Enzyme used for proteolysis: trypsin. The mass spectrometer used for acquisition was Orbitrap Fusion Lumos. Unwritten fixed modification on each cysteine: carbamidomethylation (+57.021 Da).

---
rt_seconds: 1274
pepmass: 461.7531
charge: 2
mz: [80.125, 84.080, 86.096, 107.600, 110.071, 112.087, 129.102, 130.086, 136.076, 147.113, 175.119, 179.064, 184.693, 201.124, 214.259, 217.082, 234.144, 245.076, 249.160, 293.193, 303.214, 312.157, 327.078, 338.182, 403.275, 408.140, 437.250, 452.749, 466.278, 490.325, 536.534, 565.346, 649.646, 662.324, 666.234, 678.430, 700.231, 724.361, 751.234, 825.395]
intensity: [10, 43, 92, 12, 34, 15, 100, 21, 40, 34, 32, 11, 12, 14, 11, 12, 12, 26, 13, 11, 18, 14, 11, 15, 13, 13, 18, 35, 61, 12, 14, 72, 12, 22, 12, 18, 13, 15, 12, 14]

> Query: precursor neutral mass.
921.492 Da, which is the difference m/z − 1.00728 multiplied by 2.

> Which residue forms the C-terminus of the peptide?
Lysine (K)

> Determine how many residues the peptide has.
Its length is 7 residues.

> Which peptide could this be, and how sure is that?
EDIVYRK - firm, 99%

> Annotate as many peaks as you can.
147.11 [y1+] | 303.21 [y2+] | 466.28 [y3+] | 565.35 [y4+] | 678.43 [y5+] | 245.08 [b2+] | 129.10 [y1-H2O+] | 130.09 [y1-NH3+] | 217.08 [a2+] | 452.75 [p-H2O++] | 84.08 [immonium K-NH3] | 86.10 [immonium L/I] | 112.09 [immonium R-NH3] | 136.08 [immonium Y]